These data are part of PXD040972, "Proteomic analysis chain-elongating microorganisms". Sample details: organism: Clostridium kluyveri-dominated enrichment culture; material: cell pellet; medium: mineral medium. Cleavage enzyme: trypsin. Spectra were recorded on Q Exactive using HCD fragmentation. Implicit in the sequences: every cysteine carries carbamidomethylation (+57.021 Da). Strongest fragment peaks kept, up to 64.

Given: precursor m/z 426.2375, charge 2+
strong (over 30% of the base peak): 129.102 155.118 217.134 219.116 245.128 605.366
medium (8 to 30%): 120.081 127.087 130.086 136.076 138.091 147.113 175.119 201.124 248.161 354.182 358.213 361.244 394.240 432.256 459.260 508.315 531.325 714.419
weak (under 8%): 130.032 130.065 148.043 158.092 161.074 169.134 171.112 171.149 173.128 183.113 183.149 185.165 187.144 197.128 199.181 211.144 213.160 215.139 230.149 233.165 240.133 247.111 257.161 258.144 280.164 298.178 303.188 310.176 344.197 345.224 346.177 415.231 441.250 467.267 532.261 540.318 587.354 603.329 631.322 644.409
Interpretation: M(ox)VPFLTK
Estimated confidence: almost certain, 99%
Also possible: none in contention
PTMs: oxidation on M1 | Molecular formula: C40H66N8O10S | Explained intensity: 49% | Bond coverage: 5 of 6 | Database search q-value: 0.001 | Precursor neutral mass: 850.460 Da | Order not fixed by the main ion series: M1-V2
Peak annotations: 120.081 immonium F, 129.102 y1-H2O, 130.086 y1-NH3, 147.113 y1, 183.113 b2-CH4SO, 219.116 a2, 230.149 y2-H2O, 247.111 b2, 248.161 y2, 280.164 b3-CH4SO, 303.188 y5 2+, 344.197 internal VPF, 358.213 internal PFL, 361.244 y3, 394.240 precursor-CH4SO 2+, 459.260 internal PFLT, 508.315 y4, 540.318 b5-CH4SO, 587.354 y5-H2O, 605.366 y5